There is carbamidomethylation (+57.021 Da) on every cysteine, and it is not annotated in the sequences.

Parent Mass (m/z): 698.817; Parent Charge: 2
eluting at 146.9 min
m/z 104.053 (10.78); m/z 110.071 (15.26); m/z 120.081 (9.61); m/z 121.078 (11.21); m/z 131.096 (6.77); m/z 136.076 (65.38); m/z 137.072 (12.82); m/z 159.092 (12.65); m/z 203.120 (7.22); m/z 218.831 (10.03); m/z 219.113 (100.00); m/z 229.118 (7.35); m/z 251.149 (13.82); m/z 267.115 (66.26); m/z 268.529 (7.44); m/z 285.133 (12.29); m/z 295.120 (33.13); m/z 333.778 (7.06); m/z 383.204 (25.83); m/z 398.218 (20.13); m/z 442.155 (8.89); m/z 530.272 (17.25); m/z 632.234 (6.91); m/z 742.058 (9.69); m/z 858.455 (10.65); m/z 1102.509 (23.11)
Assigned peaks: y3 +HLN at 383.204, y4 +F at 530.272, y7 +NTI at 858.455, y9 +DE at 1102.509, y2-NH3 at 229.118, a2 at 267.115, int. HL at 251.149, int. FH at 285.133, int. IFH at 398.218, imm M at 104.053, imm H at 110.071, imm F at 120.081, imm Y at 136.076
Peptide matches: {"YMDENTIFHLN": "fairly confident"}
Elemental formula: C62H89N15O20S
Matched intensity: 56%
Observed mass: 1395.619 Da
Residues whose order the peaks leave open: Y1-M2, D3-E4, N5-I7, H9-N11

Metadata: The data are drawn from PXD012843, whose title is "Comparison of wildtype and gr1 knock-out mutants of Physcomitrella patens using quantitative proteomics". The sample was obtained from Physcomitrium patens. Sample details: material: protonema; treatment: low light; mixed genotypes: wild type background (plastid roGFP2 sensor line) and gr1 knockout. The peptides come from proteins digested with trypsin. Instrument = Q Exactive; fragmentation = HCD.